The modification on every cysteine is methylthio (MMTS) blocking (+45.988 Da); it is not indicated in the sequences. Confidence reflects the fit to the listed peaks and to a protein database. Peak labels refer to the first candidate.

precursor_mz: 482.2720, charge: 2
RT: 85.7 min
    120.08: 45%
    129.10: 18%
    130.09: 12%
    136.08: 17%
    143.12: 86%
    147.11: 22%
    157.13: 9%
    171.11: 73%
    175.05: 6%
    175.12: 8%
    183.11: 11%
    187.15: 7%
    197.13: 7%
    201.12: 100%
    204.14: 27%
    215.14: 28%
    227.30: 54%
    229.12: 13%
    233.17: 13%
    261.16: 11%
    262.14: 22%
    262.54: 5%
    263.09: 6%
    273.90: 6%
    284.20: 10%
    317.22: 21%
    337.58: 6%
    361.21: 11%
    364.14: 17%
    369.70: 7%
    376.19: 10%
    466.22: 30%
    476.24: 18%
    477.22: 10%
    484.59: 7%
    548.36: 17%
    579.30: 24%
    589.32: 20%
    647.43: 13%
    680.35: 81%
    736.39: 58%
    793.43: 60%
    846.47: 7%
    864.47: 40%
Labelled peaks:
143.12: a2
680.35: y6
171.11: b2
793.43: y7
864.47: y8
466.22: y4
215.14: int. LT
204.14: y2
579.30: y5
147.11: y1
317.22: y3
129.10: y1-H2O
364.14: int. TLC
130.09: y1-NH3
284.20: b3
477.22: int. LTLC
197.13: int. LT-H2O
187.15: int. LT-CO
846.47: y8-H2O
263.09: int. LC
Hits:
  VALTLCLGK - probable
Modified residues: only the fixed ones | Molecular formula: C42H78N10O11S2 | Calculated mass: 962.5293 Da | Bond coverage: 8 of 8 | Precursor neutral mass: 962.529 Da

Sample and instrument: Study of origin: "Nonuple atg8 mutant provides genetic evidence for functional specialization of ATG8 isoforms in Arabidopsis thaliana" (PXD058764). In terms of species, the sample is from Arabidopsis thaliana. Experimental condition: strain: Col-0; material: seedlings, 7-day-old; extract: streptavidin pull-down of biotinylated proteins, on-bead trypsin digest. Digestion protease: trypsin. These are HCD spectra acquired on Orbitrap Exploris 480.